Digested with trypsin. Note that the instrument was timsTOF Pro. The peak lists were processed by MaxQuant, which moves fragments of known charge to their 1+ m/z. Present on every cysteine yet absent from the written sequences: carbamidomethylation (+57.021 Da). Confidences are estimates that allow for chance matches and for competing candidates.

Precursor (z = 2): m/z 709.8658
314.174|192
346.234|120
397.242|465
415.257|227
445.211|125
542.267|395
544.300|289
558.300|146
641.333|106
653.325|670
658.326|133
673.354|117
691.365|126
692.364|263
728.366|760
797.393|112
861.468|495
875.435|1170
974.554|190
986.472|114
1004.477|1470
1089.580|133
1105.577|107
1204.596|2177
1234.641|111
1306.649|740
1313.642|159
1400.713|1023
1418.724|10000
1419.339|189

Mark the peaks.
542.267 -> y4, 641.333 -> y5 +V, 728.366 -> y6 +S, 875.435 -> y7 +F, 1004.477 -> y8 +E, 1204.596 -> y9 +K[Lactyl], 653.325 -> y10++ +T, 415.257 -> b3 +LTK[Lactyl], 544.300 -> b4 +E, 691.365 -> b5 +F, 986.472 -> y8-H2O, 397.242 -> b3-H2O, 673.354 -> b5-H2O, 1418.724 -> p

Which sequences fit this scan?
LTK[Lactyl]EFSVYMTK
Confidence: 90%

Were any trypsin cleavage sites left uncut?
Missed cleavages: none.

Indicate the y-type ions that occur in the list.
y4, y5, y6, y7, y8, y9 and y10.

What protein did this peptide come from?
Aspartate aminotransferase, mitochondrial (Got2, P05202), residues 394 to 404.

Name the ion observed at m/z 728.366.
m/z 728.366 is identified as y6, representing the last 6 residues (SVYMTK), charge 1+.